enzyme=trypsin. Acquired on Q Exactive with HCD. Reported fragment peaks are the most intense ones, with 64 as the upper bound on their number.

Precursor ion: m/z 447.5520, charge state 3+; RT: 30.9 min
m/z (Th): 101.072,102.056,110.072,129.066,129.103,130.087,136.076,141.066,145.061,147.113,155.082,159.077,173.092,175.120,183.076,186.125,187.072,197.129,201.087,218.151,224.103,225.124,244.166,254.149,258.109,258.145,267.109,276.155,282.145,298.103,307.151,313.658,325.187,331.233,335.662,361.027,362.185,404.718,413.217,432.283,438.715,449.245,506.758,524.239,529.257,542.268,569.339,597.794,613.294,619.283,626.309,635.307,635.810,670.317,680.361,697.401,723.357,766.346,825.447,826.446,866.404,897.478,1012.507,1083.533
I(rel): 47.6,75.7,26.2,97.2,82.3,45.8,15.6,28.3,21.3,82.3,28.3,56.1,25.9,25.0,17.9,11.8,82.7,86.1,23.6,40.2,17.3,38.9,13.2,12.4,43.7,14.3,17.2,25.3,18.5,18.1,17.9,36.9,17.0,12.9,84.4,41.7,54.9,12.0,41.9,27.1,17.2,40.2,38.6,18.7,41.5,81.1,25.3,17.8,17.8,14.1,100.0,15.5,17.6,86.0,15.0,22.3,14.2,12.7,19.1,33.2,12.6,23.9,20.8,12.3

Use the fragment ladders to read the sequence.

The precursor at m/z 447.5520 with charge 3+ has a neutral mass of 1339.634 Da.

For the y series, read from the C-terminus and start from water plus a proton (19.018):
y1 147.113: +128.095 = K
y2 218.151: +71.038 = A
y3 331.233: +113.082 = L/I
y4 432.283: +101.050 = T
y5 569.339: +137.056 = H
y6 697.401: +128.062 = Q
y7 826.446: +129.045 = E
y8 897.478: +71.032 = A
y9 1012.507: +115.029 = D
y10 1083.533: +71.026 = A
End of the y ladder to MH+: 257.11 = a gap (could be A + W, or E + Q, in either order)

Reading the b ions from the N-terminus, with a proton (1.007) as the start:
b? 129.066: +128.059 = a gap (could be Q, or A + G, in either order)
b? 258.109: +129.043 = E

Combined: [gap 128.059]EADAEQHTLAK. These steps give only the mass of each gap. Read L as L or I.

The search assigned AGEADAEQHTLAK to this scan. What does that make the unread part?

The gap of 128.059 is AG, calculated 128.059.
Its calculated mass is 1339.637 Da, and the precursor gives 1339.634.

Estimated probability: 99%
Marked peaks: a2 at 101.07, E immonium at 102.06, H immonium at 110.07, b2 at 129.07, y1-H2O at 129.10, y1-NH3 at 130.09, y1 at 147.11, y2 at 218.15, b3 at 258.11, y3 at 331.23, y7-H2O++ at 404.72, y4 at 432.28, y8++ at 449.25, y9++ at 506.76, y10++ at 542.27, y5 at 569.34, y11-H2O++ at 597.79, y12-H2O++ at 626.31, y12++ at 635.31, y12++ isotope at 635.81, y6 at 697.40, y7 at 826.45, y8 at 897.48, y9 at 1012.51, y10 at 1083.53